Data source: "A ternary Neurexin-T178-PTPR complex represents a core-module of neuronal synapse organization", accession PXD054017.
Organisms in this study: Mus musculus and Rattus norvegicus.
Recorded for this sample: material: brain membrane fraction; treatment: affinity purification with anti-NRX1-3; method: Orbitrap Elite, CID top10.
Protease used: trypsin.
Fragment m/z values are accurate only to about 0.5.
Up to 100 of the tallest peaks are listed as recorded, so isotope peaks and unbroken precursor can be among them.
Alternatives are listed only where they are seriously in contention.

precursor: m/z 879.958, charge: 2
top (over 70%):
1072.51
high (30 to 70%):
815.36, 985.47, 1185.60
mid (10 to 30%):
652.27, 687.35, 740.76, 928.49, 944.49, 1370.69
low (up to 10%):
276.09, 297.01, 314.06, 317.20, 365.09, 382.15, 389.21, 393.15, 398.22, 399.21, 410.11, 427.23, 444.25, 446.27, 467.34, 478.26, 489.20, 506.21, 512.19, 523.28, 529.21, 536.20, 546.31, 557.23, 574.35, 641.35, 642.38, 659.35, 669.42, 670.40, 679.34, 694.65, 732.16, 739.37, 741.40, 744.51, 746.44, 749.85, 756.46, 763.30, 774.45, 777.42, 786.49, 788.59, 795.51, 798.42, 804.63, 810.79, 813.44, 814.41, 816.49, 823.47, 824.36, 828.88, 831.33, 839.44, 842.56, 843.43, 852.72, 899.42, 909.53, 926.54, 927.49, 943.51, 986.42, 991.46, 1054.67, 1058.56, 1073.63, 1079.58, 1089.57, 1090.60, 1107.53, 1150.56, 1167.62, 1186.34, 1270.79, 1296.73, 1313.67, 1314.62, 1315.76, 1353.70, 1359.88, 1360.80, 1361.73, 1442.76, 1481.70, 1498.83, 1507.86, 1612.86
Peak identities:
317.20,y3
489.20,y4
652.27,y5
815.36,y6
928.49,y7
985.47,y8
1072.51,y9
1185.60,y10
1313.67,y11
1370.69,y12
1498.83,y13
749.85,y13^2
389.21,b3
446.27,b4
574.35,b5
687.35,b6
774.45,b7
831.33,b8
944.49,b9
1107.53,b10
1442.76,b12
1612.86,b14
798.42,y6-NH3
1167.62,y10-H2O
1296.73,y11-NH3
1353.70,y12-NH3
740.76,y13-H2O^2
557.23,b5-NH3
669.42,b6-H2O
670.40,b6-NH3
756.46,b7-H2O
813.44,b8-H2O
926.54,b9-H2O
1089.57,b10-H2O
1090.60,b10-NH3
546.31,a5
659.35,a6
746.44,a7
1079.58,a10
816.49,y6 M+1
986.42,y8 M+1
1073.63,y9 M+1
Best candidate: LFQGQLSGLYYD(cam)GLK, 70%